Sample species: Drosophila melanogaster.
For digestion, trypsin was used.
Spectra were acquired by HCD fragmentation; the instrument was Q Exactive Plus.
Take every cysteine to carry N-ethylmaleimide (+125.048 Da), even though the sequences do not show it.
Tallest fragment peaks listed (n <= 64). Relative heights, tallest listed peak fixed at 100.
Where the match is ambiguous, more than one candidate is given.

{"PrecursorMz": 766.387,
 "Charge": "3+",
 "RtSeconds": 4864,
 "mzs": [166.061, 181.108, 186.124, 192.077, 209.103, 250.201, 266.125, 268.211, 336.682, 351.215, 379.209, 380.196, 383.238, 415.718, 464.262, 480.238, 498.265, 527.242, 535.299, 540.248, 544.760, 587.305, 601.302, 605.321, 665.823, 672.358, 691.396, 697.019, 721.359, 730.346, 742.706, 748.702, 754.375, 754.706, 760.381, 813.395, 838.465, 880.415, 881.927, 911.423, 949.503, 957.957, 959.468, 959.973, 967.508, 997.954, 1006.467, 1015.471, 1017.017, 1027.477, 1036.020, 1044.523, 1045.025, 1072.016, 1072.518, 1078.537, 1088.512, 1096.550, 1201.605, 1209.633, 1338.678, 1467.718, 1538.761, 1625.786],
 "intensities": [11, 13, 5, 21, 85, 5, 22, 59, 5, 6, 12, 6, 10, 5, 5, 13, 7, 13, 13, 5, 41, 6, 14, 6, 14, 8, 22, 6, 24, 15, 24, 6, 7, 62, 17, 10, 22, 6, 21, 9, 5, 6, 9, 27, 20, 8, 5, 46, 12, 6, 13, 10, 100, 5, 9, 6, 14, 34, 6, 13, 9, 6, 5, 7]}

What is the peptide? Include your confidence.
AHGIGVHSAEEIEEFGK[Label:13C(6)15N(2)]DDLK[Label:13C(6)15N(2)], probability 99%

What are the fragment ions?
y2 +LK[Label:13C(6)15N(2)] 268.21
y3 +D 383.24
y4 +D 498.27
y6 +GK[Label:13C(6)15N(2)] 691.40
y7 +F 838.47
y8 +E 967.51
y9 +E 1096.55
y10 +I 1209.63
y10^2 605.32
y11 +E 1338.68
y12 +E 1467.72
y13 +A 1538.76
y14 +S 1625.79
y14^2 813.40
y15^2 +H 881.93
y17^2 +GV 959.97
y19^2 +GI 1045.03
y19^3 697.02
y20^3 +H 742.71
b2 +AH 209.10
b3 +G 266.13
b4 +I 379.21
b6 +GV 535.30
b7 +H 672.36
b7^2 336.68
b8^2 +S 380.20
b9^2 +A 415.72
b10 +E 959.47
b10^2 480.24
b11 +E 1088.51
b11^2 544.76
b12 +I 1201.61
b12^2 601.30
b13^2 +E 665.82
b14^2 +E 730.35
b18^2 957.96
b19^2 +D 1015.47
b20^2 +L 1072.02
y2-18 250.20
y8-18 949.50
y9-18 1078.54
y19-18^2 1036.02
b19-18^2 1006.47
a2 181.11
a4 351.22
precursor-18^3 760.38
b20^2 13C 1072.52